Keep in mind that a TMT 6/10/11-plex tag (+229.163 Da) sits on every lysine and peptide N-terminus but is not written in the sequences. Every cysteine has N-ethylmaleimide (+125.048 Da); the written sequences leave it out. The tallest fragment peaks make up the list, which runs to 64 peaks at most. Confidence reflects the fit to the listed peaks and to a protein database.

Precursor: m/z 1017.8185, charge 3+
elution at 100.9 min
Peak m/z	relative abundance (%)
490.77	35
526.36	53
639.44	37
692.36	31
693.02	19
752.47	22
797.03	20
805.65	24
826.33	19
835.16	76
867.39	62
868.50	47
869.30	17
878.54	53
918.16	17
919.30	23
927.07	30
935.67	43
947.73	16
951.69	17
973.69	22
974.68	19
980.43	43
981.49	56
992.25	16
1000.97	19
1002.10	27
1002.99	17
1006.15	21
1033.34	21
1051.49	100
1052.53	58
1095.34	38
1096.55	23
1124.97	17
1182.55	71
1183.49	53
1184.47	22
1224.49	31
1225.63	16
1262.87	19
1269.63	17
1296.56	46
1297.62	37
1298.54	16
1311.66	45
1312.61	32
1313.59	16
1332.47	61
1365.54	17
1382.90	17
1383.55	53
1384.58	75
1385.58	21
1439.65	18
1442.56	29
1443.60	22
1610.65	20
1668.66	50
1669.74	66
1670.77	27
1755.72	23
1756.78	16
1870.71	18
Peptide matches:
#1 TYMNQLAMNSPEMSECDILHTLR (99%)
Mods: only the fixed ones | Precursor error: +5.4 ppm | Explained intensity: 61% | Backbone bonds with an ion: 15 of 22 | Taxon: Mus musculus | Observed mass: 3050.434 Da | Order not shown by the fragments: T1-L6, P11-E12, C16-D17
What each peak is:
526.36,y(4)
639.44,y(5)
752.47,y(6)
805.65,b(12) 2+
835.16,y(13) 2+
867.39,y(7) or b(5)
878.54,y(14) 2+
935.67,y(15) 2+
980.43,b(6)
1000.97,y(16) 2+
1033.34,b(7)-H2O
1051.49,b(7)
1052.53,b(7) isotope
1095.34,y(8)
1182.55,b(8)
1183.49,b(8) isotope
1224.49,y(9)
1225.63,y(9) isotope
1296.56,b(9)
1297.62,b(9) isotope
1311.66,y(10)
1312.61,y(10) isotope
1332.47,b(20) 2+
1365.54,b(10)-H2O
1382.90,b(21) 2+
1383.55,b(10)
1439.65,b(22) 2+
1442.56,y(11)
1443.60,y(11) isotope
1668.66,y(13)
1755.72,y(14)
1756.78,y(14) isotope

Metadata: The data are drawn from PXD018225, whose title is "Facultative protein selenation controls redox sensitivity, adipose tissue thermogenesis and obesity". Biological source: Mus musculus. Protease for the digest: trypsin. MS instrument: LTQ Orbitrap Velos | fragmentation: CID. Low-resolution MS/MS; allow 0.5 m/z on fragment masses.